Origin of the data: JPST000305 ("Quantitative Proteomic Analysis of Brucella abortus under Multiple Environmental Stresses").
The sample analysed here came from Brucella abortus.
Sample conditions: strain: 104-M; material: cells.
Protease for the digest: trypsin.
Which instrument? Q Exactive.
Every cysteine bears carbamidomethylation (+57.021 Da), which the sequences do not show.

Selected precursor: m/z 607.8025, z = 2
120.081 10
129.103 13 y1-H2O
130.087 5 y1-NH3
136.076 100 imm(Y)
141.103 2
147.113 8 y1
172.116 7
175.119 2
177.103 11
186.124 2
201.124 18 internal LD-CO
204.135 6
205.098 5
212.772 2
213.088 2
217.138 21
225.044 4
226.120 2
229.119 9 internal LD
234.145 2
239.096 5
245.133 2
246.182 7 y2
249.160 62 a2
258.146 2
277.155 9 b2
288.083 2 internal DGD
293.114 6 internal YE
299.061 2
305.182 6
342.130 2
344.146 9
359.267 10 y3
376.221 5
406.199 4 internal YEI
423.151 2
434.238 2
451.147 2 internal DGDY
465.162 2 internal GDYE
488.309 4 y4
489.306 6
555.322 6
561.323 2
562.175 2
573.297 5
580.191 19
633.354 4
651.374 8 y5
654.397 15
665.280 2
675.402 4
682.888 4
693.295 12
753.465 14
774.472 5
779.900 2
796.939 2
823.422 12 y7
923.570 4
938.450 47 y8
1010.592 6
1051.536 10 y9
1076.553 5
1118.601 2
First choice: YLDGDYEIVK
Posterior probability: 0.99
Next best: none in contention
PTMs: none
Precursor mass error: +3.1 ppm
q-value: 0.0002
Source protein: DUF2093 domain-containing protein (BruAb2_0213, Q579M8)
Taxon: Brucella abortus
Measured neutral mass: 1213.590 Da
Stretches of unproven order: G4-D5